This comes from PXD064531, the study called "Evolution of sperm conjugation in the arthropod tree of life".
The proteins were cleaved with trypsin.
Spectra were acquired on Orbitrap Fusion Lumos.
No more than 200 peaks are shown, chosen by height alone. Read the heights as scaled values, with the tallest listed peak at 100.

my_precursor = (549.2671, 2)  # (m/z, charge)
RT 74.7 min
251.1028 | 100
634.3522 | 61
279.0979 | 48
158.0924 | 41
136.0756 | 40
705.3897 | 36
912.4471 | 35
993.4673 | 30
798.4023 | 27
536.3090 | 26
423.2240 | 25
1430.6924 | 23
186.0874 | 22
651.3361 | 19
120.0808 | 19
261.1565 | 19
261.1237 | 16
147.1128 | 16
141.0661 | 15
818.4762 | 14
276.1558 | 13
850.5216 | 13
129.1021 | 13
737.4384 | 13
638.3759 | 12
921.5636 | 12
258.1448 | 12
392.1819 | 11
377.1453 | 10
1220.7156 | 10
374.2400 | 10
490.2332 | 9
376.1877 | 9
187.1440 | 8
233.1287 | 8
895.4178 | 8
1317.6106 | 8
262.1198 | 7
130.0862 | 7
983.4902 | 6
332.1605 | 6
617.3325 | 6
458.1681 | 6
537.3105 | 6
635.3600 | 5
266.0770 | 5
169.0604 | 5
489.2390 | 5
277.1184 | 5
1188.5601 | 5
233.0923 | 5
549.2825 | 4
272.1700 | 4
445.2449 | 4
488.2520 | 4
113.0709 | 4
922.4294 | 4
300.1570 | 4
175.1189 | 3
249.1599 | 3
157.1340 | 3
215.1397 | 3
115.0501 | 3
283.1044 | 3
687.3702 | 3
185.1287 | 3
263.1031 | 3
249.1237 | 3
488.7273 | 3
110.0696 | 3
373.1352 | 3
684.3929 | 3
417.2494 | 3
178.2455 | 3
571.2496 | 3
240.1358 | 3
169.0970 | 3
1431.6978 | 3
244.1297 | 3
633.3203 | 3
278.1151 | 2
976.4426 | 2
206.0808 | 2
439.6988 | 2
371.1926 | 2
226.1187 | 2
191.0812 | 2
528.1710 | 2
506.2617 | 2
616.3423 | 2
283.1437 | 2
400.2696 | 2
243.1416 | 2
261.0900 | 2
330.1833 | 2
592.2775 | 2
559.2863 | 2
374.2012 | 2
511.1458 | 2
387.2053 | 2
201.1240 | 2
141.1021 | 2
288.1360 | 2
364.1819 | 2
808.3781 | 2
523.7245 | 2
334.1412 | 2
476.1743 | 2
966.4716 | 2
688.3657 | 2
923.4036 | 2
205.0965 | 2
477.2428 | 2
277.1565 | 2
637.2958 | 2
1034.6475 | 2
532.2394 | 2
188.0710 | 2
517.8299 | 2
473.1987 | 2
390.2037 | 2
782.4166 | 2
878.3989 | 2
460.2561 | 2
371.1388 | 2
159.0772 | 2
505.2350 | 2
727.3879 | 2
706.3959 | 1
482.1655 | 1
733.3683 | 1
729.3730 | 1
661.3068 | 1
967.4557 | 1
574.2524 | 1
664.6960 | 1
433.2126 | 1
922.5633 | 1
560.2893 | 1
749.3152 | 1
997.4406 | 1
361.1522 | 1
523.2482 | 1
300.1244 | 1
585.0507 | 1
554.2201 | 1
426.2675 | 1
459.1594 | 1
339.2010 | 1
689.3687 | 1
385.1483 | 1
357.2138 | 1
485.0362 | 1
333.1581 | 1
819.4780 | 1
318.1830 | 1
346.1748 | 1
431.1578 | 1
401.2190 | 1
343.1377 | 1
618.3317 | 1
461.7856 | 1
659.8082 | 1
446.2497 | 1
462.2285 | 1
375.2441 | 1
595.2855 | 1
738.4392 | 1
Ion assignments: 147.1128: y1+, 276.1558: y2+, 423.2240: y3+, 536.3090: y4+, 651.3361: y5+, 798.4023: y6+, 912.4471: y7+, 983.4902: y8+, 186.0874: b2+, 129.1021: y1-H2O+, 130.0862: y1-NH3+, 258.1448: y2-H2O+, 633.3203: y5-H2O+, 895.4178: y7-NH3+, 169.0604: b2-NH3+, 283.1044: b3-NH3+, 158.0924: a2+, 333.1581: internal ANF, 376.1877: internal FDL, 377.1453: internal NFD, 390.2037: internal LFE, 490.2332: internal NFDL, 120.0808: immonium F, 277.1565: y2+ isotope, 537.3105: y4+ isotope
Possible peptides:
1) NANFDLFEK 99%
Calculated monoisotopic mass: 1096.5189 Da | Precursor error: +0.7 ppm | Intensity explained: 30% | Bond coverage: 8 of 8 | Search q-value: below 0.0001 | From protein: Glutathione peroxidase (g.31345, A0A1B6FCX6) | Order not fixed by the main ion series: none
Likely co-fragmented peptide: DYLAPYLNK/2 at m/z 548.79, with 261.1565: y2+, 279.0979: b2+, 374.2400: y3+, 392.1819: b3+, 634.3522: y5+, 705.3897: y6+, 818.4762: y7+